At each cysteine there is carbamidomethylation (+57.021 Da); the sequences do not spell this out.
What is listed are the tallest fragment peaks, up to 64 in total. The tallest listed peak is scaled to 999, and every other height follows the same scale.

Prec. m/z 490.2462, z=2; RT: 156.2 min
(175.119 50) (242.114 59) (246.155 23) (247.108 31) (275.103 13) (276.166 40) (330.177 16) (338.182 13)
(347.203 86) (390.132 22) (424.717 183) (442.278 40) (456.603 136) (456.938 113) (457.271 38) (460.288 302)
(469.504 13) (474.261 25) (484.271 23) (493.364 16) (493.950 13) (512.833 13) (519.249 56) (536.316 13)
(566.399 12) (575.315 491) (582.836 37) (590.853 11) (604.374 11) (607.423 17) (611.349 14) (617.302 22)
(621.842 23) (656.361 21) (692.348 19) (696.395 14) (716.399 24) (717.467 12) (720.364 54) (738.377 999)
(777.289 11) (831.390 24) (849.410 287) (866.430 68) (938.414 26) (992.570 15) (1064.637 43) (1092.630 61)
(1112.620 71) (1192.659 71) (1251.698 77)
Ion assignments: 175.119 y1+; 246.155 y2+; 347.203 y3+; 460.288 y4+; 575.315 y5+; 738.377 y6+; 866.430 y7+; 242.114 b2+; 330.177 y3-NH3+; 442.278 y4-H2O+; 720.364 y6-H2O+; 849.410 y7-NH3+; 424.717 y7-H2O++
First choice: [Acetyl]-AQYDLTAR
Assignment confidence: 99%
Molecular formula: C42H66N12O15
Backbone bonds with an ion: 7 of 7
Protein: Eukaryotic translation initiation factor 3 subunit E (LOC112286026, A9TXR1)
Protein positions: 2-9
Taxon: Physcomitrium patens
Precursor neutral mass: 978.478 Da
Residues whose order the peaks leave open: none

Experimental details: Biological source: Physcomitrium patens. For digestion, trypsin was used. Instrument: LTQ Orbitrap Velos.